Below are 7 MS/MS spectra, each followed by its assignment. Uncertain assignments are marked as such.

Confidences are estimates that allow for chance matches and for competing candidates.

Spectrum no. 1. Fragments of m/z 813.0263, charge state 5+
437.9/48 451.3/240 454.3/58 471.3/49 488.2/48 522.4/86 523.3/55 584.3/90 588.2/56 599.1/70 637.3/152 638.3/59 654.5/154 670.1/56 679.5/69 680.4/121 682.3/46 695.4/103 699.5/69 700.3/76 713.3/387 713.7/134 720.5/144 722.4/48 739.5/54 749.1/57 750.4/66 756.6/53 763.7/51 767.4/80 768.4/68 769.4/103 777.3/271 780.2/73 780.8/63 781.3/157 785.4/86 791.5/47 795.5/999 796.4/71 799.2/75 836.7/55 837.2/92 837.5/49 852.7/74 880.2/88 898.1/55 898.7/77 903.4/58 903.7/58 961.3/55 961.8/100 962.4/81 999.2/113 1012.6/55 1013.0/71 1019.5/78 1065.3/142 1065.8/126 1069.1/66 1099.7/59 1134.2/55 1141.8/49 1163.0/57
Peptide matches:
1) [TMTpro]-ALEQQVEEMK[TMTpro]TQLEELEDELQATEDAK[TMTpro] selected as M+1 (0.75)
Peak labels: y1+ (451.3), y3+ (637.3), y2+ (522.4), y14++ (962.4), b13++ (1069.1), y3+ isotope (638.3), b2-H2O+ (471.3)

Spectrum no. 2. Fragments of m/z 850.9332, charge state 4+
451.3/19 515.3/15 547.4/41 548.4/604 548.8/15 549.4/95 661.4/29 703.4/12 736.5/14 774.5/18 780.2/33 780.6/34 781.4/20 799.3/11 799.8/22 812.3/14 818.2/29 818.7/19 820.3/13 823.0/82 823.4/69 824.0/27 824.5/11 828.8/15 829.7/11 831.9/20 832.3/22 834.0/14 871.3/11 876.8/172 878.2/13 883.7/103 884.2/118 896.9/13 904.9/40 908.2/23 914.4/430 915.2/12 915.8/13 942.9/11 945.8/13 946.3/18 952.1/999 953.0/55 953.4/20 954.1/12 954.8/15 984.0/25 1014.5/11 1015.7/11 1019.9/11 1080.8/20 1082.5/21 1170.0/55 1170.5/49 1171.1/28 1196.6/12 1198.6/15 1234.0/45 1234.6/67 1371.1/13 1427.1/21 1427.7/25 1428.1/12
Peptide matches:
1) [TMTpro]-YN[Deamidated]GVFQEC[Carbamidomethyl]C[Carbamidomethyl]QAEDK[TMTpro]GAC[Carbamidomethyl]LLPK[TMTpro] (0.80)
Peak labels: y2+ (548.4), b11-H2O++ (823.0), b14++ (1170.0), b16++ (1234.0), y3+ (661.4), b19++ (1427.1), b11++ (831.9)

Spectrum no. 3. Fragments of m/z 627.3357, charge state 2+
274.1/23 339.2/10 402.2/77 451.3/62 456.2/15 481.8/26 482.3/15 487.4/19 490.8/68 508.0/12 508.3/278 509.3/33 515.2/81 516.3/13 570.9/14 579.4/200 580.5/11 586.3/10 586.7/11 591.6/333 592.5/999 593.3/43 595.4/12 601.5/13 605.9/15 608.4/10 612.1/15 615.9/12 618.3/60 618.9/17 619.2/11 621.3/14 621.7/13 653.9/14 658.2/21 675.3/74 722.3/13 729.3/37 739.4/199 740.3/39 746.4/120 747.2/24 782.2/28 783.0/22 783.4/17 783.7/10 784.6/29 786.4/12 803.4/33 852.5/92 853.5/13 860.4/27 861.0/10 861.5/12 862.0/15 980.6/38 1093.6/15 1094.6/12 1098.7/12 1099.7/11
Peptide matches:
1) LC[Carbamidomethyl]QLC[Carbamidomethyl]AGK[TMTpro] (0.99)
Peak labels: y2+ (508.3), y3+ (579.4), y4+ (739.4), b6+ (746.4), y5+ (852.5), b4+ (515.2), b3+ (402.2), b5+ (675.3), y6++ (490.8), y1+ (451.3), parent-H2O++ (618.3), y4+ isotope (740.3), y6+ (980.6), b6-NH3+ (729.3), b7+ (803.4), y2+ isotope (509.3), b6+ isotope (747.2), b2+ (274.1), b5-NH3+ (658.2), y5+ isotope (853.5), b4+ isotope (516.3), y3+ isotope (580.5)

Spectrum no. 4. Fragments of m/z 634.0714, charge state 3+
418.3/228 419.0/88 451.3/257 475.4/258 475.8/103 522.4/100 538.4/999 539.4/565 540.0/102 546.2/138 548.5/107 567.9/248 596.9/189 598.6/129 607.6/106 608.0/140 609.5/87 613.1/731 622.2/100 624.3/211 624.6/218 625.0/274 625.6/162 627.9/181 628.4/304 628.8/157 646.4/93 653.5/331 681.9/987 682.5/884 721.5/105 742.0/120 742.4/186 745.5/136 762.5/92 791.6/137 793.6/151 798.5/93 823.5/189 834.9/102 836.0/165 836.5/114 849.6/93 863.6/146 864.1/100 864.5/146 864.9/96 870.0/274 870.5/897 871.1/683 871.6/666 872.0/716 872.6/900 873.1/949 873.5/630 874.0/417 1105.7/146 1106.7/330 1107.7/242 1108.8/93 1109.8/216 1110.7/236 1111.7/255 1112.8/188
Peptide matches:
1) [TMTpro]-IK[TMTpro]VQGLN[Deamidated]SK[TMTpro] (0.99)
Peak labels: y2+ (538.4), b7++ (681.9), y3+ (653.5), parent-H2O+++ (628.4), b3++ (475.4), y1+ (451.3), b5++ (567.9), b1+ (418.3), b6++ (624.6), y5+ (823.5), y8++ (742.0)

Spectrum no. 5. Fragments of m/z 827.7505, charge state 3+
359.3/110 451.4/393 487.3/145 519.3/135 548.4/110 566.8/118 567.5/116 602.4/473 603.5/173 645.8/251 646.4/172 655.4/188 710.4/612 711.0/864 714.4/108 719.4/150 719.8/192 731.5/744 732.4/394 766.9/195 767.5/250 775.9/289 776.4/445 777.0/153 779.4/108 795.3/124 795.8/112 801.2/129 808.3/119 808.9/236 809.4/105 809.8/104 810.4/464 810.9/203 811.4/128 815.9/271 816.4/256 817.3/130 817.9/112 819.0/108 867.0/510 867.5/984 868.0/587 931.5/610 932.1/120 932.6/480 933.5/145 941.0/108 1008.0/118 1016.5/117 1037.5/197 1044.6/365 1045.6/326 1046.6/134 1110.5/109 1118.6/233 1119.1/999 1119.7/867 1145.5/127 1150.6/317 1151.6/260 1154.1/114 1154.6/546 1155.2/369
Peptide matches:
1) [TMTpro]-WNTDN[Deamidated]TLGTEITVEDQLAR (0.45)
2) [TMTpro]-WN[Deamidated]TDNTLGTEITVEDQLAR (0.45)
Peak labels for the leading candidate: y6+ (731.5), b10-H2O++ (710.4), y8+ (931.5), b13-H2O++ (867.0), y5+ (602.4), y6+ isotope (732.4), y9+ (1044.6), b7+ (1150.6), b11++ (775.9), b7+ isotope (1151.6), b17++ (1118.6), b6+ (1037.5), b11-H2O++ (766.9), y5+ isotope (603.5), b10++ (719.4), y4+ (487.3), b18++ (1154.1), y3+ (359.3)

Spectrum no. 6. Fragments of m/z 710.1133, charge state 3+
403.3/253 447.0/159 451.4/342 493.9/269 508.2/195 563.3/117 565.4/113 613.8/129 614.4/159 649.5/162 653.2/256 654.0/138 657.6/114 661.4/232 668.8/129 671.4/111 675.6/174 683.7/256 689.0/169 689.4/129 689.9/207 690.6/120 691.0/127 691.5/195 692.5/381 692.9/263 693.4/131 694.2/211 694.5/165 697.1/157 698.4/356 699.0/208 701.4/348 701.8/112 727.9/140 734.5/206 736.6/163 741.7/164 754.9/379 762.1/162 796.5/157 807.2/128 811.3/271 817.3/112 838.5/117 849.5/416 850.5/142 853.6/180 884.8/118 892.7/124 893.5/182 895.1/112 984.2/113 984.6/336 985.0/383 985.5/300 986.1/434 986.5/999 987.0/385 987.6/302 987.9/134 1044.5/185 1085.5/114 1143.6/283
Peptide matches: unidentified

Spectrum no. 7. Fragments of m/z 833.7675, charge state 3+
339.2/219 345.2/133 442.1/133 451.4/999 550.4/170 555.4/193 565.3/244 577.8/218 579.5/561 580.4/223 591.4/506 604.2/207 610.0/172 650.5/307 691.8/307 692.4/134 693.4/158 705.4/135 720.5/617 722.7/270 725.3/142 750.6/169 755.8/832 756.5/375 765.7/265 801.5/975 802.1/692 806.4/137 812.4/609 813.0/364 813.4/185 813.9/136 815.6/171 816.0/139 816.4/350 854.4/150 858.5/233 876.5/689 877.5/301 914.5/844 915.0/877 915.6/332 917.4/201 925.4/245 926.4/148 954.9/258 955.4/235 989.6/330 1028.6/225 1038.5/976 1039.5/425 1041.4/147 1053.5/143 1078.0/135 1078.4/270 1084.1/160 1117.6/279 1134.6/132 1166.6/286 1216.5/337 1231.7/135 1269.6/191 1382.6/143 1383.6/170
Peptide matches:
1) [TMTpro]-EEADEYIDIGALN[Deamidated]GIFVLGR (0.40)
Peak labels: b11++ (755.8), y8+ (876.5), b10++ (720.5), b12++ (812.4), y5+ (591.4), y9+ (989.6), y8+ isotope (877.5), y11+ (1117.6), b17++ (1078.4), b15++ (954.9), y8-H2O+ (858.5), b16++ (1028.6), b8+ (1269.6), b6+ (1041.4), b9+ (1382.6), y3+ (345.2), b18++ (1134.6)

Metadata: The sample originates from Homo sapiens. Digest: trypsin. Peptides were fragmented with CID and the spectra were recorded on Orbitrap Fusion Lumos. MS2 resolution: low (0.5 m/z tolerance).